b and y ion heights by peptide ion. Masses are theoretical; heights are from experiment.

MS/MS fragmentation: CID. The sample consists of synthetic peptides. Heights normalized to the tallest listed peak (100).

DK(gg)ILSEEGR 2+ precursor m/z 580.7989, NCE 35
175.119 5 y1
232.140 18 y2
289.132 1 y5^2
345.674 1 y6^2
358.172 30 b2
361.183 31 y3
400.711 6 b6^2
402.217 5 y7^2
465.232 3 b7^2
471.256 60 b3
490.226 20 y4
493.743 3 b8^2
523.285 60 y8^2
577.258 5 y5
671.372 10 b5
690.342 100 y6
800.415 7 b6
803.426 86 y7
929.457 10 b7
986.479 4 b8

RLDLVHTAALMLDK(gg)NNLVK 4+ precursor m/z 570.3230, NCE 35
245.482 2 b6^3
246.181 15 y2
270.192 1 b2
315.510 1 y7^3
326.522 2 b9^3
359.265 11 y3
367.719 23 b6^2
385.219 20 b3
396.885 2 y9^3
415.248 58 y6^2
418.243 20 b7^2
445.592 8 b12^3
453.761 16 b8^2
458.259 1 y11^3
472.762 26 y7^2
473.308 27 y4
481.938 3 y12^3
489.280 81 b9^2
498.303 15 b4
515.620 4 y13^3
529.304 28 y8^2
545.822 100 b10^2
561.307 25 y14^3
587.351 43 y5
594.329 3 y15^3
594.824 7 y9^2
597.372 59 b5
602.661 28 b15^3
611.342 93 b11^2
632.024 30 y16^3
640.676 11 b16^3
651.366 10 y10^2
667.884 46 b12^2
670.366 2 y17^3
678.370 35 b17^3
686.884 16 y11^2
708.061 6 y18^3
711.393 19 b18^3
722.403 36 y12^2
725.398 49 b13^2
734.431 16 b6
772.927 36 y13^2
829.489 13 y6
835.478 2 b7
841.456 6 y14^2
846.467 5 b14^2
903.488 5 b15^2
906.516 1 b8
944.516 26 y7
960.510 2 b16^2
977.553 2 b9
1017.052 3 b17^2
1057.600 6 y8
1090.637 2 b10

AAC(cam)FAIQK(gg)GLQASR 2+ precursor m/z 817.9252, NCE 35
262.151 7 y2
303.112 6 b3
333.188 21 y3
450.181 7 b4
461.247 32 y4
501.278 1 y8^2
521.218 28 b5
557.820 3 y9^2
574.331 15 y5
593.339 2 y10^2
631.352 100 y6
634.302 28 b6
651.835 2 b11^2
666.873 9 y11^2
687.353 2 b12^2
746.888 26 y12^2
762.360 19 b7
782.407 6 y13^2
873.490 50 y7
1001.549 71 y8
1004.498 36 b8
1061.520 7 b9
1114.633 42 y9
1174.604 18 b10
1185.670 25 y10
1302.662 18 b11
1332.738 7 y11
1373.699 12 b12
1460.731 8 b13

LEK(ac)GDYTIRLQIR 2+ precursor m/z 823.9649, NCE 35
288.203 2 y2
399.769 1 y6^2
413.239 6 b3
416.262 5 y3
450.293 2 y7^2
470.261 1 b4
529.346 15 y4
531.825 100 y8^2
559.796 2 b9^2
585.288 4 b5
589.338 6 y9^2
617.849 3 y10^2
680.367 1 b11^2
685.447 5 y5
702.902 81 y11^2
736.909 1 b12^2
748.351 2 b6
767.423 4 y12^2
798.531 4 y6
899.578 1 y7
1062.642 9 y8
1118.584 11 b9
1231.668 5 b10
1234.690 1 y10
1359.727 5 b11
1472.811 13 b12

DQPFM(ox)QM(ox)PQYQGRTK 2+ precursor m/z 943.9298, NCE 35
341.146 1 b3
404.262 2 y3
461.283 15 y4
488.214 4 b4
589.342 9 y5
635.249 5 b5
700.326 8 y11^2
752.405 12 y6
763.308 6 b6
773.861 2 y12^2
820.353 5 b13^2
822.387 100 y13^2
870.877 20 b14^2
880.464 24 y7
886.416 69 y14^2
910.343 15 b7
977.516 49 y8
1007.396 1 b8
1124.552 11 y9
1135.455 4 b9
1252.610 5 y10
1298.518 6 b10
1399.646 2 y11
1426.577 6 b11
1546.714 1 y12

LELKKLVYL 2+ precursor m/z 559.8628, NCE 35
242.660 8 b4^2
243.134 50 b2
295.165 53 y2
356.218 6 b3
382.257 3 y6^2
394.234 2 y3
412.784 7 b7^2
438.799 100 y7^2
484.313 6 b4
494.315 59 b8^2
503.321 58 y8^2
507.318 4 y4
612.408 5 b5
635.413 27 y5
725.492 14 b6
763.508 27 y6
824.560 71 b7
876.592 49 y7
987.624 7 b8
1005.634 4 y8

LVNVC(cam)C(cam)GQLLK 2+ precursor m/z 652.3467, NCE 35
213.160 9 b2
260.197 9 y2
327.203 30 b3
359.699 1 y6^2
373.281 12 y3
426.271 18 b4
439.715 4 y7^2
489.249 4 y8^2
501.340 6 y4
546.270 66 y9^2
558.361 13 y5
586.302 10 b5
595.805 8 y10^2
718.392 25 y6
746.332 5 b6
803.354 3 b7
878.422 100 y7
931.412 12 b8
977.491 23 y8
1044.496 11 b9
1091.534 51 y9
1157.581 34 b10

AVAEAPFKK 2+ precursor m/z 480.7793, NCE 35
147.113 2 y1
171.113 16 b2
242.150 8 b3
275.208 2 y2
295.687 2 y5^2
360.208 1 y6^2
371.193 7 b4
395.727 100 y7^2
407.727 1 b8^2
422.276 3 y3
442.230 9 b5
445.261 21 y8^2
519.329 24 y4
539.282 1 b6
590.366 35 y5
686.351 2 b7
719.409 23 y6
790.446 77 y7
814.446 3 b8

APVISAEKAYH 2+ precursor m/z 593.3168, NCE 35
169.097 2 b2
268.166 20 b3
319.140 7 y2
381.250 17 b4
390.177 10 y3
403.196 6 y7^2
434.250 3 b9^2
459.738 16 y8^2
468.282 9 b5
509.272 23 y9^2
515.782 2 b10^2
518.272 18 y4
539.319 7 b6
557.798 59 y10^2
647.315 14 y5
668.361 10 b7
718.352 29 y6
796.456 9 b8
805.384 100 y7
867.493 11 b9
918.468 50 y8
1017.536 19 y9
1030.557 54 b10

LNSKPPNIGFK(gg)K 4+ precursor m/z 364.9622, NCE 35
130.422 1 y2^3
147.113 1 y1
195.129 1 y2^2
198.452 1 y4^3
228.134 12 b2
268.663 1 y3^2
297.174 3 y4^2
315.166 1 b3
319.187 3 b6^2
338.863 4 y8^3
353.716 39 y5^2
376.208 2 b7^2
381.561 2 y9^3
389.251 1 y2
410.737 60 y6^2
437.579 11 b11^3
443.261 85 b4
448.586 100 y11^3
459.264 2 y7^2
461.261 11 b9^2
507.790 19 y8^2
536.319 5 y3
571.838 4 y9^2
593.341 8 y4
615.354 8 y10^2